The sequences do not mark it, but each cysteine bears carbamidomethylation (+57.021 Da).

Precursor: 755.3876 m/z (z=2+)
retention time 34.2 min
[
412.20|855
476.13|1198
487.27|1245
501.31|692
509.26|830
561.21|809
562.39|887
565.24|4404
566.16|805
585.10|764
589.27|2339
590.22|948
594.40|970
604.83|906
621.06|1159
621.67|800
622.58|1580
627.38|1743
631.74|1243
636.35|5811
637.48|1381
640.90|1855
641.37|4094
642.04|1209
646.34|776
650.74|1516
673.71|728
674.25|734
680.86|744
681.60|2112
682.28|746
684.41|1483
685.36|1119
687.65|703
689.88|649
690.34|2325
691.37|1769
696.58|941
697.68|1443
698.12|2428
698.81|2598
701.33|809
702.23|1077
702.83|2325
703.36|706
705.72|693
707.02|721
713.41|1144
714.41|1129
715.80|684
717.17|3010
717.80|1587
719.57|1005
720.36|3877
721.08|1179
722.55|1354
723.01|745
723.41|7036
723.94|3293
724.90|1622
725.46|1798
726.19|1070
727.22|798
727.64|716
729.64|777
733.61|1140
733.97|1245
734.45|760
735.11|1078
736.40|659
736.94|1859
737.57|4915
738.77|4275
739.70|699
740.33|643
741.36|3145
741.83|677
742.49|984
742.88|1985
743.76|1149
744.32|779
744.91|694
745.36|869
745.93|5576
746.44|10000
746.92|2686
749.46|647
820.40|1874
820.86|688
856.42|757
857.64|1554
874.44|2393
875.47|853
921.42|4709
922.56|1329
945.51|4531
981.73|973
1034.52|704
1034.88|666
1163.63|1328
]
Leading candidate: MSKEITALAPSSM[+15.9949]K
How sure: 0.99
Mass error: +1.9 ppm; Intensity explained: 30%; Backbone bonds with an ion: 9 of 13; Observed mass: 1508.761 Da; Residues the ladder does not order: P10-K14
Interpreted peaks:
m/z 565.24: y5
m/z 636.35: y6 +A
m/z 749.46: y7 +L
m/z 820.40: y8 +A
m/z 921.42: y9 +T
m/z 1034.52: y10 +I
m/z 1163.63: y11 +E
m/z 646.34: y12^2 +K
m/z 689.88: y13^2 +S
m/z 476.13: b4
m/z 589.27: b5 +I
m/z 690.34: b6 +T
m/z 874.44: b8 +AL
m/z 945.51: b9 +A
m/z 744.32: b7-NH3
m/z 856.42: b8-H2O
m/z 561.21: a5
m/z 746.44: parent-H2O^2
m/z 566.16: y5 isotope
m/z 590.22: b5 isotope
m/z 637.48: y6 isotope
m/z 875.47: b8 isotope
m/z 922.56: y9 isotope

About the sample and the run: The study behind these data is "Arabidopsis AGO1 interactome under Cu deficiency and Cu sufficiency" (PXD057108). Source organism: Arabidopsis thaliana. Seedlings grown 12 days on Cu-sufficient or Cu-deficient plates; TST-AGO1 complexes purified on Strep-Tactin XT; short SDS-PAGE, in-gel trypsin digestion, C18 desalting; nanoLC C18 60 min gradient, Orbitrap Fusion positive DDA Top50 with CID ion-trap MS/MS. Experimental condition: strain: Col-0; material: seedlings; time: 12 days growth; extract: Strep-Tactin affinity purification of TST-AGO1 complexes. Digestion of the proteins employed trypsin. Spectra from Orbitrap Fusion, fragmentation method CID. Fragment tolerance: 0.5 m/z.